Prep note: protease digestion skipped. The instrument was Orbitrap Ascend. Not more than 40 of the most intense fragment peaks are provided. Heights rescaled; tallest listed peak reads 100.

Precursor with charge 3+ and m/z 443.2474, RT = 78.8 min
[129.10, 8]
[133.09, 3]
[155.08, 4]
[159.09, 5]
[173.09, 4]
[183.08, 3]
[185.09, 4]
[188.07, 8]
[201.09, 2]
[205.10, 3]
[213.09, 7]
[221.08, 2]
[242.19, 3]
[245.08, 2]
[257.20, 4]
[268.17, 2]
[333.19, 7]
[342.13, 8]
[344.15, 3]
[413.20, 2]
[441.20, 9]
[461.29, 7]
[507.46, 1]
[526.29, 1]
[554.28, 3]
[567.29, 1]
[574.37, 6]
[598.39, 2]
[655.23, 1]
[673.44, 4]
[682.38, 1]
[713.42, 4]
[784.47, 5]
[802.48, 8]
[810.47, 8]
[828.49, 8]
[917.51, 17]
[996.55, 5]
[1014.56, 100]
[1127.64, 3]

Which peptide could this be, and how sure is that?
EAIPDEVIKKW (prob. 99%)

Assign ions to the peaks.
imm W (159.09), a(2) (173.09), b(2)-H2O (183.08), internal PD-CO (185.09), b(2) (201.09), y(1) (205.10), internal PD (213.09), internal IK (242.19), internal DE (245.08), internal KK (257.20), y(2) (333.19), internal PDE (342.13), internal DEV (344.15), internal PDEV (441.20), y(3) (461.29), internal PDEVI (554.28), y(4) (574.37), y(5) (673.44), internal PDEVIK (682.38), y(6)-H2O (784.47), y(6) (802.48), y(7) (917.51), y(8)-H2O (996.55), y(8) (1014.56), y(9) (1127.64)

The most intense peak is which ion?
The ion y(8) accounts for m/z 1014.56: the last 8 residues (PDEVIKKW), charge 1+.

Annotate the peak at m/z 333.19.
The peak at m/z 333.19 is y(2): the last 2 residues (KW), charge 1+.

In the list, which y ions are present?
y1, y2, y3, y4, y5, y6, y7, y8 and y9.